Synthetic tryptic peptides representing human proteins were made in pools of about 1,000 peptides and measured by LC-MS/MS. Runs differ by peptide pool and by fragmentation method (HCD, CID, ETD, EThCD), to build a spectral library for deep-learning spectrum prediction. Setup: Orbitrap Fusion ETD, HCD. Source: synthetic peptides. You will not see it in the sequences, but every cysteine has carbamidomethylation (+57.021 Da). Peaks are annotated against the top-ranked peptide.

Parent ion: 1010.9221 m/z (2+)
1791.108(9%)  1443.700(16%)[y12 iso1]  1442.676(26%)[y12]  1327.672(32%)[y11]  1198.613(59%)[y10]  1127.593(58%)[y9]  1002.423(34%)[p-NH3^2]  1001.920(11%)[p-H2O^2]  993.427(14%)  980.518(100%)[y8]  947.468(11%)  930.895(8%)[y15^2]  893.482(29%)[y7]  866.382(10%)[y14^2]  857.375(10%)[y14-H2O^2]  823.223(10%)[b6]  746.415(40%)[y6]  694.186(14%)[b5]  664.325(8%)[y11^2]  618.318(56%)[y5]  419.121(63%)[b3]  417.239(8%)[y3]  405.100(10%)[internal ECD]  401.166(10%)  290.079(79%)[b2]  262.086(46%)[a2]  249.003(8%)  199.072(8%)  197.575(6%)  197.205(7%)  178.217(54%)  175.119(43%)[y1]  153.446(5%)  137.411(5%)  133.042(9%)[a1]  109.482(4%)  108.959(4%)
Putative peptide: CEECDEAFSFKSNLER
Probability correct: 0.99
Modifications: only the fixed ones; Precursor mass error: -0.3 ppm; Explained intensity: 84%; Bond coverage: 13 of 15; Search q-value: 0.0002; Precursor neutral mass: 2019.830 Da